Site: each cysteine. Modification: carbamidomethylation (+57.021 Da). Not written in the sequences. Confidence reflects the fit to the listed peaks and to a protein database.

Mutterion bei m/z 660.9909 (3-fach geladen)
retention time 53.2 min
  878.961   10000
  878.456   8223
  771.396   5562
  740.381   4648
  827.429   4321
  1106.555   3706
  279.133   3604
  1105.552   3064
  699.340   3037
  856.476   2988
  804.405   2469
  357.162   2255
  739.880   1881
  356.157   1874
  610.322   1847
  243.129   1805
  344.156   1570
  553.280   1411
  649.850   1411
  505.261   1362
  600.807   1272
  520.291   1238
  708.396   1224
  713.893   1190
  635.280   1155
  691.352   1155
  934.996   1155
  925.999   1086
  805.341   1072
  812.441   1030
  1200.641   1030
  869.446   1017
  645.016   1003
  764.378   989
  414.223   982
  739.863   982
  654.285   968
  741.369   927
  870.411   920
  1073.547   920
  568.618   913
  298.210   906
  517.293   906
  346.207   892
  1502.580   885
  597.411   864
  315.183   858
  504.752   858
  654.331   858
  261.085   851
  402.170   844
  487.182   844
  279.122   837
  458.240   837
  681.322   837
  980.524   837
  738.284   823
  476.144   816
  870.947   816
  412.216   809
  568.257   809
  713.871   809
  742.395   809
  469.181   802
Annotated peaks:
- y2, 279.133
- y6, 708.396
- y8++, 504.752
- y9, 1105.552
- y9++, 553.280
- y11++, 691.352
- y12++, 739.880
- y13++, 804.405
- b2, 243.129
- y10-H2O, 1200.641
- y10-H2O++, 600.807
- b3-H2O, 356.157
- y9 isotope, 1106.555
Best match: ELMEPYIPHYTSLKPY
Probability correct: 99%
Other possibilities: nothing close
Mods: none
Molecular formula: C94H137N19O26S
Explained intensity: 23%
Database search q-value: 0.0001
Specificity: one end was not made by the enzyme
Order not fixed by the main ion series: E1-L2, Y6-I7, H9-Y10, T11-K14, P15-Y16

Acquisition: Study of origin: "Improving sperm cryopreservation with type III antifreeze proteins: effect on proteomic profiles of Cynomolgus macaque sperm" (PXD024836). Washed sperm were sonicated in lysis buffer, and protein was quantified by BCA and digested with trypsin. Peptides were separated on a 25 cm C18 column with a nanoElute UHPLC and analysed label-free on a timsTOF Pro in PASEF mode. The sample: organism: Macaca fascicularis; material: sperm. The digesting enzyme was trypsin. Mass spectrometer: timsTOF Pro.